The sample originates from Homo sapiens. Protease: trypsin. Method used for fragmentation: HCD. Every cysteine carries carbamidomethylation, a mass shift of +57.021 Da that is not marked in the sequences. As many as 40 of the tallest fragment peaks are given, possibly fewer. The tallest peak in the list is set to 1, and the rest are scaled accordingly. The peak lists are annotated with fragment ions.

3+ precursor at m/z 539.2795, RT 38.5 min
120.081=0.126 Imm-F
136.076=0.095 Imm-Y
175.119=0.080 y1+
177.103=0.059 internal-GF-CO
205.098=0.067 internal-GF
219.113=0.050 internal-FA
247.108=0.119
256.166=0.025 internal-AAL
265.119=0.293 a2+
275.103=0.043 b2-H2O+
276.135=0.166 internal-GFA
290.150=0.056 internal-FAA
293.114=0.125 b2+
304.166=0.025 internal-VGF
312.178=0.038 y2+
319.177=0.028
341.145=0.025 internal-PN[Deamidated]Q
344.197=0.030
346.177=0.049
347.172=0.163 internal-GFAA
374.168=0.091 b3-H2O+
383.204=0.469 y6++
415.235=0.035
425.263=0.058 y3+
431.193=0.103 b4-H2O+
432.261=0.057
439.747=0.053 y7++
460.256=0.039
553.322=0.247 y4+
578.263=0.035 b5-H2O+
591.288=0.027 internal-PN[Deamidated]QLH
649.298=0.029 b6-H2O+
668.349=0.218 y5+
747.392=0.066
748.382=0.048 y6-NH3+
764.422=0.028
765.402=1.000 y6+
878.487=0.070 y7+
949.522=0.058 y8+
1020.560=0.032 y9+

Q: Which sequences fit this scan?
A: EYVGFAALPN[Deamidated]QLHR, high

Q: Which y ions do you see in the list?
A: y1, y2, y3, y4, y5, y6, y7, y8 and y9.

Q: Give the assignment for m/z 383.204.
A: Ion: y6++. m/z: 383.204. Corresponds to the last 6 residues (PNQLHR), charge 2+.

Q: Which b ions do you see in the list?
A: b2.

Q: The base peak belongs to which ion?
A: That's y6+ at m/z 765.402, in other words the last 6 residues (PNQLHR), charge 1+.